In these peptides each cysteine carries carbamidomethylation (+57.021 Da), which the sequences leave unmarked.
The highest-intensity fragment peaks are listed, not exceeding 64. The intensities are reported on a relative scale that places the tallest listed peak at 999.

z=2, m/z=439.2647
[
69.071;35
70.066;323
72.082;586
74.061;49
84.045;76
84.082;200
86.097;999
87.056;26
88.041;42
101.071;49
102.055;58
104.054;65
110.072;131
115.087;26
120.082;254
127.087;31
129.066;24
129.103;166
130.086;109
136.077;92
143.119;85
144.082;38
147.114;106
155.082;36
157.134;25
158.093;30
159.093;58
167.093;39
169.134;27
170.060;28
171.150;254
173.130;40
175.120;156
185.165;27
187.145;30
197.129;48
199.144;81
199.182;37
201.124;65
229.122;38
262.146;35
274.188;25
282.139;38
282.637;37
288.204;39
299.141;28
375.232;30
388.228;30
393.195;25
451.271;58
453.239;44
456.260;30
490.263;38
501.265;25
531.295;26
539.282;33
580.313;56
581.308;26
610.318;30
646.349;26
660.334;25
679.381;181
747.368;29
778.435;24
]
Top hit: VVVEYLR
Estimated confidence: 99%
Modified residues: none
Elemental formula: C41H68N10O11
Calculated mass: 876.5069 Da
Error: +9.0 ppm
Backbone bonds with an ion: 5 of 6
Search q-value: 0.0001
Organism: Homo sapiens
Residues whose order the peaks leave open: none
Fragment ions:
[
69.071;35 unknown
70.066;323 unknown
72.082;586 V immonium
74.061;49 unknown
84.045;76 E-H2O immonium
84.082;200 unknown
86.097;999 L/I immonium
87.056;26 unknown
88.041;42 unknown
101.071;49 unknown
102.055;58 E immonium
104.054;65 unknown
110.072;131 unknown
115.087;26 unknown
120.082;254 unknown
127.087;31 unknown
129.066;24 unknown
129.103;166 unknown
130.086;109 unknown
136.077;92 Y immonium
143.119;85 unknown
144.082;38 unknown
147.114;106 unknown
155.082;36 unknown
157.134;25 unknown
158.093;30 y1-NH3
159.093;58 unknown
167.093;39 unknown
169.134;27 unknown
170.060;28 unknown
171.150;254 a2
173.130;40 unknown
175.120;156 y1
185.165;27 unknown
187.145;30 unknown
197.129;48 unknown
199.144;81 b2
199.182;37 unknown
201.124;65 VE-CO internal
229.122;38 VE internal
262.146;35 unknown
274.188;25 unknown
282.139;38 unknown
282.637;37 unknown
288.204;39 y2
299.141;28 unknown
375.232;30 unknown
388.228;30 unknown
393.195;25 unknown
451.271;58 y3
453.239;44 unknown
456.260;30 unknown
490.263;38 unknown
501.265;25 unknown
531.295;26 unknown
539.282;33 unknown
580.313;56 y4
581.308;26 unknown
610.318;30 unknown
646.349;26 unknown
660.334;25 unknown
679.381;181 y5
747.368;29 unknown
778.435;24 unknown
]

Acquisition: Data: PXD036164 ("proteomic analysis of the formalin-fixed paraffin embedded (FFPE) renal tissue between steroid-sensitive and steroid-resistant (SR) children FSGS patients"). The sample was obtained from Homo sapiens. Conditions of this sample: material: kidney biopsy, formalin-fixed paraffin-embedded; clinical group: focal segmental glomerulosclerosis (children). For digestion, trypsin was used. Fragmentation: HCD; instrument: Q Exactive HF.